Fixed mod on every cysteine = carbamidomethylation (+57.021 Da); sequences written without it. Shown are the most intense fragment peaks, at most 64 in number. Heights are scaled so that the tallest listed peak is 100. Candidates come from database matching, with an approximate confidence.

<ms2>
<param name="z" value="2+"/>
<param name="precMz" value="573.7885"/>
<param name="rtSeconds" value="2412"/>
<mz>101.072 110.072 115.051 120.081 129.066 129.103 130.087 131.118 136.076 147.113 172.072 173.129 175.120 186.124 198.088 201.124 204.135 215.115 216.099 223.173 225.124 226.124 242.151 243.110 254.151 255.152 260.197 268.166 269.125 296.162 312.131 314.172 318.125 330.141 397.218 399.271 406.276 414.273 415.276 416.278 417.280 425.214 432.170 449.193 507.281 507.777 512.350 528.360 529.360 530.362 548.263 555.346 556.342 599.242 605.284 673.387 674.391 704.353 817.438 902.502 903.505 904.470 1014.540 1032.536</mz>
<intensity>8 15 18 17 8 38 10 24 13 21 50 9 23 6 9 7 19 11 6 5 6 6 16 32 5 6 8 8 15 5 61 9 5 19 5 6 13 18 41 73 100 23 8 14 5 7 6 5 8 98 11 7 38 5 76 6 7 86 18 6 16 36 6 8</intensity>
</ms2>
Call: [Carbamyl]-AGASIVGVNCR, 99%
PTMs: carbamylation on the N-terminus
Source protein: S-methylmethionine--homocysteine S-methyltransferase BHMT2 (BHMT2, Q9H2M3)
Position in protein: 199-209
Order not fixed by the main ion series: N9-C10
Explained peaks: y1 = 175.120, y3 = 449.193, y4 = 548.263, y5 = 605.284, y6 = 704.353, y7 = 817.438, y8 = 904.470, y10 = 1032.536, b1 = 115.051, b2 = 172.072, b3 = 243.110, b4 = 330.141, y2-NH3 = 318.125, y3-NH3 = 432.170, b4-H2O = 312.131, b5-H2O = 425.214, a3 = 215.115, internal GAS-H2O = 198.088, internal GAS = 216.099

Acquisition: Organism of origin: Homo sapiens. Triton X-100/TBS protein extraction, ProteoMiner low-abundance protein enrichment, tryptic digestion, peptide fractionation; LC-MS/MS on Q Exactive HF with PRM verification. The sample: material: liver tissue; method: LC-MS/MS, Q Exactive HF. Digestion: trypsin. Method used for fragmentation: HCD.